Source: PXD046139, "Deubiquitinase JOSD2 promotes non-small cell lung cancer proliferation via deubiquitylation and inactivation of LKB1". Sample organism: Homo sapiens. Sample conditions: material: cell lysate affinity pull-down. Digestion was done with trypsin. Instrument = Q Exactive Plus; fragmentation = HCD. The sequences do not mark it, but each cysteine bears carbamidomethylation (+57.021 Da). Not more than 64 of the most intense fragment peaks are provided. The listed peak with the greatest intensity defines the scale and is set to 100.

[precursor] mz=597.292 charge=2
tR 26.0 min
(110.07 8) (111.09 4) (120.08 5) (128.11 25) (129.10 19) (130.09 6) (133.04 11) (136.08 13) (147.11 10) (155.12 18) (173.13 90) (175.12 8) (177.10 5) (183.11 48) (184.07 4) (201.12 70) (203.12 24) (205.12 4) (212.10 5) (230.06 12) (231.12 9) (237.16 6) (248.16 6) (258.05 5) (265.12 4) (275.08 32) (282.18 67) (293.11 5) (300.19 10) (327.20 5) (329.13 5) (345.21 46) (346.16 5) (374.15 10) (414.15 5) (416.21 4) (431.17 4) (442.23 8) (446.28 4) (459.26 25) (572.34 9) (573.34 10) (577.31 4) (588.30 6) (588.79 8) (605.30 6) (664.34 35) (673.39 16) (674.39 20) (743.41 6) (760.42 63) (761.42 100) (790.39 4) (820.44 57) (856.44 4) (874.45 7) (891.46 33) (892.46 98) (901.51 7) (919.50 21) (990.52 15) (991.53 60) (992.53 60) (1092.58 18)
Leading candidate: CNVGVSMGLTR (prob. 0.99)
PTMs: only the fixed ones | Elemental formula: C47H84N16O16S2 | Cleavages seen: 7 of 10 | From protein: Guanine nucleotide-binding protein-like 3 (GNL3, Q9BVP2) | Residues: 280-290 | Taxon: Homo sapiens | Measured neutral mass: 1192.569 Da
Fragment assignments: 133.04 a1 | 175.12 y1 | 258.05 b2-NH3 | 275.08 b2 | 346.16 a3 | 374.15 b3 | 414.15 b4-NH3 | 431.17 b4 | 446.28 y4 | 577.31 y5 | 664.34 y6 | 820.44 y8 | 919.50 y9